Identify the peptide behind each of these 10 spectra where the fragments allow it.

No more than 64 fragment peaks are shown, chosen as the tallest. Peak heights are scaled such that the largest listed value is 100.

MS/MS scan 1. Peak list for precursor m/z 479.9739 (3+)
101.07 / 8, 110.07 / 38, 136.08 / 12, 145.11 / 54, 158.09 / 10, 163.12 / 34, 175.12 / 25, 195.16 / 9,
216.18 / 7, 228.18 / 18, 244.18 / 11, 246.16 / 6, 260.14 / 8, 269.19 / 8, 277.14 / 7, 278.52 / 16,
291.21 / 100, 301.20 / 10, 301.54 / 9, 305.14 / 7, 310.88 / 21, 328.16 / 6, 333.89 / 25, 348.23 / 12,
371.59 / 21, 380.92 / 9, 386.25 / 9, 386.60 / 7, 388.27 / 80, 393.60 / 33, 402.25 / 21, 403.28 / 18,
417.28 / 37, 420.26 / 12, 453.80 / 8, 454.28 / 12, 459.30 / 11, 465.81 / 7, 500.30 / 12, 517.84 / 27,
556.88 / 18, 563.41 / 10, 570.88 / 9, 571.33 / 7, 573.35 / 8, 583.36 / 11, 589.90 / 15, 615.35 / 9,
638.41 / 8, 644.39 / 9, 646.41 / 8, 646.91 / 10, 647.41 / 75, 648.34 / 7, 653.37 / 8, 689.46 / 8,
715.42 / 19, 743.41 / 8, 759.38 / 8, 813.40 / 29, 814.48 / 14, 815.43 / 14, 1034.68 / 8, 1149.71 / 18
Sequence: (+144.10)-DK(+144.10)ETLK(+144.10)K(+144.10) [0.80]; (+144.10)-VK(+144.10)EK(+144.10)TEK(+144.10) [0.05]
The evidence is split between these peptides.
Peak identities (best match): tag ion at 145.11, b1 at 260.14, y1 at 291.21, y6+++ at 393.60, y5++ at 453.80, y2 at 563.41, y6++ at 589.90

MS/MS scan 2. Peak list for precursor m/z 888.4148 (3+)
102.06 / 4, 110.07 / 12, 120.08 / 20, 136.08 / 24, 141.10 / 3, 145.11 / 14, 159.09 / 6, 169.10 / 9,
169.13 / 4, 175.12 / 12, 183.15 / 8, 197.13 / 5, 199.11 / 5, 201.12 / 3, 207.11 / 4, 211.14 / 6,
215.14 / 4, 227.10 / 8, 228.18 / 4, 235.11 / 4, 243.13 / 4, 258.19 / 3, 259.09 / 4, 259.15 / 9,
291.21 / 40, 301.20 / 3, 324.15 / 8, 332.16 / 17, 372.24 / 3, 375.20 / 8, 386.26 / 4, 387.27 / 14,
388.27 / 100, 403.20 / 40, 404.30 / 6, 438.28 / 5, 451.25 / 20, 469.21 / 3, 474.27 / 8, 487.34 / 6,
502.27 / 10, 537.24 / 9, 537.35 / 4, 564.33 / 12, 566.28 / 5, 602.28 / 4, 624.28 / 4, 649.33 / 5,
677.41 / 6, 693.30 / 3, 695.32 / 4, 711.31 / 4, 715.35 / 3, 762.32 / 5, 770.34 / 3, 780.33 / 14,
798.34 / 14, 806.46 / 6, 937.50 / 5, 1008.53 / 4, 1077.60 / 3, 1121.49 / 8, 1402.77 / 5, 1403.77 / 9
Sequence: (+144.10)-GYGDSSSPPEIEEYAMELLC(+57.02)K(+144.10) [0.99]
Precursor mass error: -6.0 ppm
Matched intensity: 34%
Protein: Bifunctional epoxide hydrolase 2 (Ephx2, P34914)
Residues: 293-313
Peak identities: Imm-E at 102.06, Imm-Y at 136.08, tag ion at 145.11, y1 at 291.21, int PPE at 324.15, y2 at 451.25, b4 at 537.24, y3 at 564.33, int PPEIE at 566.28, b5 at 624.28, y4 at 677.41, b6-H2O at 693.30, b6 at 711.31, a7 at 770.34, b7-H2O at 780.33, b7 at 798.34, y5 at 806.46, y6 at 937.50, y7 at 1008.53, b10 at 1121.49

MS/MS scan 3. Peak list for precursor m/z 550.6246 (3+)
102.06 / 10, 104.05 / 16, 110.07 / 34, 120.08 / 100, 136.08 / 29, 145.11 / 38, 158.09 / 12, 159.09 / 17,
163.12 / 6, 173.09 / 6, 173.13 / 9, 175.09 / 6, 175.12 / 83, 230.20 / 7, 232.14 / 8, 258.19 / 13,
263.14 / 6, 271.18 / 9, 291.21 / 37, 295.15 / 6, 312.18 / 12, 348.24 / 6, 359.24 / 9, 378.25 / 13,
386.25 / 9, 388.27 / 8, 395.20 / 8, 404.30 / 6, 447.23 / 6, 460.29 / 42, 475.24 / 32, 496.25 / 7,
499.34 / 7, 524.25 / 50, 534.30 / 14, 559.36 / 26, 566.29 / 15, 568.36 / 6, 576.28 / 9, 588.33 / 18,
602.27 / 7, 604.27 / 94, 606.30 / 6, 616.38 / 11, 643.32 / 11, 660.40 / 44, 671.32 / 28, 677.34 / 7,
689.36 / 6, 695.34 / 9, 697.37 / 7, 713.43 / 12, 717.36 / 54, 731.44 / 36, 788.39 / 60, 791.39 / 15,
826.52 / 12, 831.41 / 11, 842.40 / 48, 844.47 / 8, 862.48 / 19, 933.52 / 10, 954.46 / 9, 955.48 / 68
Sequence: (+144.10)-TVTLGIWDTAGSER [0.60]; (+144.10)-SSSSTTRARPWGGR [0.05]
The evidence is split between these peptides.
Peak identities (best match): Imm-E at 102.06, tag ion at 145.11, y1-NH3 at 158.09, Imm-W at 159.09, y1 at 175.12, b4 at 559.36, b5 at 616.38

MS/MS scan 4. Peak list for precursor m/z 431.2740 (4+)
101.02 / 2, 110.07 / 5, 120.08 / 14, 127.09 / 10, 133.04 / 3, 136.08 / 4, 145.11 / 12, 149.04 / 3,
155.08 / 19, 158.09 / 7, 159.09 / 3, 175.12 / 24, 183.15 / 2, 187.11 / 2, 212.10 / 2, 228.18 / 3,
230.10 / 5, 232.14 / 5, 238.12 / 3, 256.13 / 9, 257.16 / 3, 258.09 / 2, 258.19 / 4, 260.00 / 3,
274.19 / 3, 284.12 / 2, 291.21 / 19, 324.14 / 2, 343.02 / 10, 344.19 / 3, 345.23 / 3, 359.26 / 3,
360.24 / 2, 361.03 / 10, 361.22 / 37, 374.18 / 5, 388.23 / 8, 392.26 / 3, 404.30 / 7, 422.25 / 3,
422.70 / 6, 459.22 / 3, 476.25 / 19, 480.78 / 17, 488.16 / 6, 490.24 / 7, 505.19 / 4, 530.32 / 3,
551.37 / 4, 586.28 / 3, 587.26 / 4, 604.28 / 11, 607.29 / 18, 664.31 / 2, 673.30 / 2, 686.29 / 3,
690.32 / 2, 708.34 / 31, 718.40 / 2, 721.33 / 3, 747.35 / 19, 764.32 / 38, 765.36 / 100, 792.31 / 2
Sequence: (+144.10)-SLLNK(+144.10)DVIFLK(+144.10) [0.90]
Precursor mass error: -8.6 ppm
Matched intensity: 12%
Protein: Phosphoglycerate kinase 2 (Pgk2, P09041)
Residues: 87-97
Peak identities: Imm-F at 120.08, tag ion at 145.11, b1 at 232.14, y1-NH3 at 274.19, y1 at 291.21, b2 at 345.23, y2 at 404.30, y3 at 551.37

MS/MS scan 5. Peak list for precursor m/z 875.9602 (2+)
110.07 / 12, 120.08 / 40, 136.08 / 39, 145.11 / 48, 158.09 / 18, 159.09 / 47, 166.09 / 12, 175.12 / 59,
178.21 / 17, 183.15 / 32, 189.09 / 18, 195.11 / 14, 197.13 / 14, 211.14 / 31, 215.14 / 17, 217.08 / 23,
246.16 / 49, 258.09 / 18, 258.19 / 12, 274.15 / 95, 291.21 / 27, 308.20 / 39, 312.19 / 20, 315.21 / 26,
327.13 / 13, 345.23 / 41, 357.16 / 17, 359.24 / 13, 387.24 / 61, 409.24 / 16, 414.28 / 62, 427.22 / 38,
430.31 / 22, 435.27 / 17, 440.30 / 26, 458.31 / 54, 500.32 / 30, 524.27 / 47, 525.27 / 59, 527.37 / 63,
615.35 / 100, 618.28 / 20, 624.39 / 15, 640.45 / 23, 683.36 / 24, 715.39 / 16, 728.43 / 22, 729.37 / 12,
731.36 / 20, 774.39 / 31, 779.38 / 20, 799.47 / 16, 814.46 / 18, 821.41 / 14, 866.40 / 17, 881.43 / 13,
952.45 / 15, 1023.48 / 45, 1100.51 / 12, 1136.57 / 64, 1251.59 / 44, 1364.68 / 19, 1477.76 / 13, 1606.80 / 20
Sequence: (+144.10)-ELLDLAMQNAWFR [0.99]
Precursor mass error: +3.7 ppm
Matched intensity: 42%
Protein: ATP-dependent RNA helicase DDX42 (Ddx42, Q810A7)
Residues: 627-639
Peak identities: Imm-F at 120.08, tag ion at 145.11, y1-NH3 at 158.09, Imm-W at 159.09, y1 at 175.12, a1 at 246.16, b1 at 274.15, a2 at 359.24, b2 at 387.24, b3 at 500.32, b4 at 615.35, b5 at 728.43, b6 at 799.47, y6 at 821.41, y7 at 952.45, y8 at 1023.48, y9 at 1136.57, y10 at 1251.59, y11 at 1364.68, y12 at 1477.76

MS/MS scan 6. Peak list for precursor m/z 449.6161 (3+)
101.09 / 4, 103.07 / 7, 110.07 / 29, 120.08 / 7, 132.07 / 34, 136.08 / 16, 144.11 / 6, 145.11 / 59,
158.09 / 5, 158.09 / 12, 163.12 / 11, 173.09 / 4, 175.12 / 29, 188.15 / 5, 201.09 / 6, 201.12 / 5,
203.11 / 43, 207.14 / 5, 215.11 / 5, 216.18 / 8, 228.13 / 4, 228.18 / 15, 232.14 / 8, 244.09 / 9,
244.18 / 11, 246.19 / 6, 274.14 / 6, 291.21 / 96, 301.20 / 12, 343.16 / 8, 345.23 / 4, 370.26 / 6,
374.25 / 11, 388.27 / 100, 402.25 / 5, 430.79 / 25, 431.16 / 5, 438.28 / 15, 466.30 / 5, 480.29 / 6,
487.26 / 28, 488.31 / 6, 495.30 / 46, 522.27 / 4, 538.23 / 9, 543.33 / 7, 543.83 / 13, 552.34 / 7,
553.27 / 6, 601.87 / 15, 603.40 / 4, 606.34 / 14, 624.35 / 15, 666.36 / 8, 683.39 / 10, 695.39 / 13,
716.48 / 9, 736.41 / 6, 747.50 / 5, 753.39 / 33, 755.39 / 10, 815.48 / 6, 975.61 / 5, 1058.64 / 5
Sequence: (+144.10)-VQDLSK(+144.10)PK(+144.10) [0.99]
Precursor mass error: -2.2 ppm
Matched intensity: 42%
Protein: Sperm microtubule associated protein 2-like (Spmap2l, Q9DA15)
Residues: 181-188
Peak identities: tag ion at 145.11, a1 at 216.18, b1 at 244.18, y1 at 291.21, y2-H2O at 370.26, y4++ at 374.25, y2 at 388.27, y5++ at 430.79, b6++ at 480.29, b3 at 487.26, y6++ at 488.31, y7-H2O++ at 543.33, y7-NH3++ at 543.83, y7++ at 552.34, y4 at 747.50, y6 at 975.61

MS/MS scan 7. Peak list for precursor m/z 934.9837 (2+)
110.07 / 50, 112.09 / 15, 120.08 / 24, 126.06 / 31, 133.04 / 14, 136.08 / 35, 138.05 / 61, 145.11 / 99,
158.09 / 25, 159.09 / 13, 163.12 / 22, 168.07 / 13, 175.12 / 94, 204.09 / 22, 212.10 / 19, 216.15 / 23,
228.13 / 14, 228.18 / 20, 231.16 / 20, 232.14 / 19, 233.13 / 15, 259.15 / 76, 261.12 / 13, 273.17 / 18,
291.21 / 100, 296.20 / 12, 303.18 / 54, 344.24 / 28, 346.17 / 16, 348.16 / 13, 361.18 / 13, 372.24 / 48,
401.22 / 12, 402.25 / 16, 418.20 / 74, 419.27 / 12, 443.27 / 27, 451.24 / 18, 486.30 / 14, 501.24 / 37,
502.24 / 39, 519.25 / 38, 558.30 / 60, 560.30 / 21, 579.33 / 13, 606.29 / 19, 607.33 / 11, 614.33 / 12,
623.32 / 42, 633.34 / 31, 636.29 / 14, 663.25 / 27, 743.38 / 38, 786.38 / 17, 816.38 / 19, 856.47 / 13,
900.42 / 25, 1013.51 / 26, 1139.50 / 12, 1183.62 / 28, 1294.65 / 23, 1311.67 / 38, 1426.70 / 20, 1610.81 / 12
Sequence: (+144.10)-NLADQGIINYPYSTR [0.99]
Precursor mass error: -1.2 ppm
Matched intensity: 46%
Protein: von Willebrand factor A domain-containing protein 8 (Vwa8, Q8CC88)
Residues: 963-977
Peak identities: Imm-R-NH3 at 112.09, Imm-Y at 136.08, tag ion at 145.11, y1-NH3 at 158.09, y1 at 175.12, a1 at 231.16, b1 at 259.15, a2 at 344.24, y3-NH3 at 346.17, int PYS at 348.16, b2 at 372.24, b3 at 443.27, b4 at 558.30, y5-NH3 at 606.29, y5 at 623.32, b6 at 743.38, y6 at 786.38, b7 at 856.47, y7 at 900.42, y8 at 1013.51, y10 at 1183.62, y11-NH3 at 1294.65, y11 at 1311.67, y12 at 1426.70, y14 at 1610.81

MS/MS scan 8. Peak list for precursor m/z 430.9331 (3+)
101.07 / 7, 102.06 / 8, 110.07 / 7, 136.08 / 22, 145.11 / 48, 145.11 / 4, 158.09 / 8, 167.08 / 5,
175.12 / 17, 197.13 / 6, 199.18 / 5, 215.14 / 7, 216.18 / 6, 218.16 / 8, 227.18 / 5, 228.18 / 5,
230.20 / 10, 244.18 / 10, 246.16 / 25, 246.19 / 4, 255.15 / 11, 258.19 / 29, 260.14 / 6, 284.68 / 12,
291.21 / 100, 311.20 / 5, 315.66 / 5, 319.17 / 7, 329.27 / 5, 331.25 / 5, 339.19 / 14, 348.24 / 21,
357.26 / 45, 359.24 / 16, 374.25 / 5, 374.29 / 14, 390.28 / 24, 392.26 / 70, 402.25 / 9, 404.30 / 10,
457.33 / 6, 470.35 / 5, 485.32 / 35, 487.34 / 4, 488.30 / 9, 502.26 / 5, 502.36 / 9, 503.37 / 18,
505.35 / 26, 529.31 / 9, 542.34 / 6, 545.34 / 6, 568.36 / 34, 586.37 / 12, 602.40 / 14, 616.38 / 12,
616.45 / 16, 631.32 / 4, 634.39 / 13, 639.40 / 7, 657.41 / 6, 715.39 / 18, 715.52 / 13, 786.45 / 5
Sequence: (+144.10)-LVQTAELTK(+144.10) [0.99]
Precursor mass error: -1.8 ppm
Matched intensity: 54%
Peak identities: Imm-Q at 101.07, Imm-E at 102.06, tag ion at 145.11, int LT-H2O at 197.13, int LT at 215.14, a1 at 230.20, b1 at 258.19, y1 at 291.21, a2 at 329.27, b2 at 357.26, y2-H2O at 374.25, y2 at 392.26, a3 at 457.33, b3 at 485.32, y3-H2O at 487.34, y3 at 505.35, b4-H2O at 568.36, b4 at 586.37, y4-H2O at 616.38, y4 at 634.39, b5-H2O at 639.40, b5 at 657.41, b6 at 786.45

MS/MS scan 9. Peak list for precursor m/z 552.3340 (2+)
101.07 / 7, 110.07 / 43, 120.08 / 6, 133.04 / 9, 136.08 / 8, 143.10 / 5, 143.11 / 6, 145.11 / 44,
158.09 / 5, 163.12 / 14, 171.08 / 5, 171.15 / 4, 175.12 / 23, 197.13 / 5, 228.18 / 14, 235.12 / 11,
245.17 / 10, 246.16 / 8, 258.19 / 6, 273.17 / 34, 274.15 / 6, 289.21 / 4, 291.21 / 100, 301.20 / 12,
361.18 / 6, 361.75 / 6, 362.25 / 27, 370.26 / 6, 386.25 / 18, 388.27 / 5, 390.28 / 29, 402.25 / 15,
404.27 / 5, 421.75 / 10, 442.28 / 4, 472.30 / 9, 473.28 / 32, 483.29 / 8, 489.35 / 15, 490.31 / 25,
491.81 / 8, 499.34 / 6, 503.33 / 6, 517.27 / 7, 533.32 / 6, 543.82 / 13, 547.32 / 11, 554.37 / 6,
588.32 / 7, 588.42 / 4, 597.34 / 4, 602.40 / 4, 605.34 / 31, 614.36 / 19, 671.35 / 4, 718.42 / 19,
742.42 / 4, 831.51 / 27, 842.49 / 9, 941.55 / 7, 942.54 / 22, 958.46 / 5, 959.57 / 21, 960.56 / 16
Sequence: (+144.10)-QLIDQAK(+144.10) [0.99]
Precursor mass error: -5.0 ppm
Matched intensity: 50%
Protein: Copper homeostasis protein cutC homolog (Cutc, Q9D8X1)
Residues: 186-192
Peak identities: Imm-Q at 101.07, tag ion at 145.11, a1 at 245.17, b1 at 273.17, y1 at 291.21, y2 at 362.25, b2 at 386.25, y3-H2O at 472.30, y3-NH3 at 473.28, y3 at 490.31, b3 at 499.34, precursor-NH3++ at 543.82, y4-NH3 at 588.32, b4-NH3 at 597.34, y4 at 605.34, b4 at 614.36, y5 at 718.42, b5 at 742.42, y6 at 831.51

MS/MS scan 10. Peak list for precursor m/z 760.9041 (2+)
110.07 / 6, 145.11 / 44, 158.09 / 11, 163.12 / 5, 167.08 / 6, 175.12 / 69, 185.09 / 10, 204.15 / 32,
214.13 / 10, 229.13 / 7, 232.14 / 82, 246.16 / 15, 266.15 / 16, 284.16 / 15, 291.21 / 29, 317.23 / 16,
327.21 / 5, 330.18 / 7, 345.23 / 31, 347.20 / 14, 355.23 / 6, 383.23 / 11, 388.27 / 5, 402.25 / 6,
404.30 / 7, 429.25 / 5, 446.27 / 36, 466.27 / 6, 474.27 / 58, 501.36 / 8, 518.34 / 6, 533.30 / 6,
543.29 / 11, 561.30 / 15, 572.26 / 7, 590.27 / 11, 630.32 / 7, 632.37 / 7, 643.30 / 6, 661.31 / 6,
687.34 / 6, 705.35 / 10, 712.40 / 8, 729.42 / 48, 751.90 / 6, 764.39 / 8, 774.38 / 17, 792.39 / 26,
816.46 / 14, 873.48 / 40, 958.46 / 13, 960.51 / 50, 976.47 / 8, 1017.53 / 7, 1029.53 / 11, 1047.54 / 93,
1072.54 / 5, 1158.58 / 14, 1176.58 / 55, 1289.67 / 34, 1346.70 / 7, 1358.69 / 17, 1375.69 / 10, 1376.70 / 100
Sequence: (+144.10)-SLESSGSPSVVTAR [0.99]
Precursor mass error: -1.8 ppm
Matched intensity: 79%
Protein: Mucin-2 (Muc5b, E9Q5I3)
Peak identities: tag ion at 145.11, y1-NH3 at 158.09, int SP-H2O at 167.08, y1 at 175.12, int SP at 185.09, a1 at 204.15, y2-NH3 at 229.13, b1 at 232.14, y2 at 246.16, int PSV-H2O at 266.15, int PSV at 284.16, a2 at 317.23, b2-H2O at 327.21, y3-NH3 at 330.18, b2 at 345.23, y3 at 347.20, int PSVV at 383.23, y4-NH3 at 429.25, y4 at 446.27, b3 at 474.27, a4 at 533.30, b4-H2O at 543.29, b4 at 561.30, b5-H2O at 630.32, y6 at 632.37, b6-H2O at 687.34, b6 at 705.35, y7-NH3 at 712.40, y7 at 729.42, precursor-H2O++ at 751.90, a7 at 764.39, b7-H2O at 774.38, b7 at 792.39, y8 at 816.46, y9 at 873.48, b9-H2O at 958.46, y10 at 960.51, b9 at 976.47, y11-H2O at 1029.53, y11 at 1047.54, y12-H2O at 1158.58, y12 at 1176.58, y13 at 1289.67, b13 at 1346.70

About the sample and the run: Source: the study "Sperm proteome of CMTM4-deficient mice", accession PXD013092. This one is from Mus musculus. Enzyme: trypsin. The peptides were measured on Q Exactive.